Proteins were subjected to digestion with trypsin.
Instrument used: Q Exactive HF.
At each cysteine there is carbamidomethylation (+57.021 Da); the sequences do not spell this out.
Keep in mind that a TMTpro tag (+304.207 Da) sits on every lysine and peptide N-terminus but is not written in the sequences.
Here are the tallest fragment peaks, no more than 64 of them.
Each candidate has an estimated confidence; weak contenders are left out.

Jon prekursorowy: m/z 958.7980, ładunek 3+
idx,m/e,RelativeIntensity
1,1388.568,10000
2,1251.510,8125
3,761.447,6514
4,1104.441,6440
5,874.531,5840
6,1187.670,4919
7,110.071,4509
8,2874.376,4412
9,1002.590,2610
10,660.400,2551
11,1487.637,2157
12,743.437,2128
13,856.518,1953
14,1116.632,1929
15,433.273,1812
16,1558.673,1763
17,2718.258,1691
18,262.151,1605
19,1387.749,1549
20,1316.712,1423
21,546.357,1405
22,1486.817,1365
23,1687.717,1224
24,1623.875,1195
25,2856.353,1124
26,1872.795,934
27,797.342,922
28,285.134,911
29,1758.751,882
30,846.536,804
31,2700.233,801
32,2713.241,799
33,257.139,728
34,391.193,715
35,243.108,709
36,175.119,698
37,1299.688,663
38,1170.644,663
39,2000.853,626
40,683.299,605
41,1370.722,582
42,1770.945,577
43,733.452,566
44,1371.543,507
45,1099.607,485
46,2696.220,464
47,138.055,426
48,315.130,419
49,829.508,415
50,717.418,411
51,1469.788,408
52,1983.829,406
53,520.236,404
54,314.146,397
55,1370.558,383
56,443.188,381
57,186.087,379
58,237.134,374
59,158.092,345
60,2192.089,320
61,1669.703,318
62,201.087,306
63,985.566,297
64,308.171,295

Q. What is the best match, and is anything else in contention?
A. QLNTIQNAEAVHFFCNYEESR 99%

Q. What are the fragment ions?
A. y(1) at 175.119 | y(2) at 262.151 | y(3) at 391.193 | y(4) at 520.236 | y(5) at 683.299 | y(6) at 797.342 | y(8) at 1104.441 | y(9) at 1251.510 | y(10) at 1388.568 | y(11) at 1487.637 | y(12) at 1558.673 | y(13) at 1687.717 | y(14) at 1758.751 | y(15) at 1872.795 | y(16) at 2000.853 | b(1) at 433.273 | b(2) at 546.357 | b(3) at 660.400 | b(4) at 761.447 | b(5) at 874.531 | b(6) at 1002.590 | b(7) at 1116.632 | b(8) at 1187.670 | b(9) at 1316.712 | b(10) at 1387.749 | b(11) at 1486.817 | b(12) at 1623.875 | b(13) at 1770.945 | b(16) at 2192.089 | y(1)-17 at 158.092 | y(10)-18 at 1370.558 | y(10)-17 at 1371.543 | y(13)-18 at 1669.703 | y(16)-17 at 1983.829 | b(4)-18 at 743.437 | b(5)-18 at 856.518 | b(6)-17 at 985.566 | b(7)-17 at 1099.607 | b(8)-17 at 1170.644 | b(9)-17 at 1299.688 | b(10)-17 at 1370.722 | b(11)-17 at 1469.788 | a(4) at 733.452 | a(5) at 846.536 | p at 2874.376 | int(NA) at 186.087 | int(AE) at 201.087 | int(VH) at 237.134 | int(QN) at 243.108 | int(HF-28) at 257.139 | int(HF) at 285.134 | int(AVH) at 308.171 | int(QNA) at 314.146 | int(NAE) at 315.130 | int(QNAE) at 443.188 | immonium H at 110.071

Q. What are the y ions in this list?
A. y1, y2, y3, y4, y5, y6, y8, y9, y10, y11, y12, y13, y14, y15 and y16.

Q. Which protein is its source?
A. 4-aminobutyrate aminotransferase, mitochondrial (Abat, P50554), residues 61 to 81.

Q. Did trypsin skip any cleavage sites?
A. None.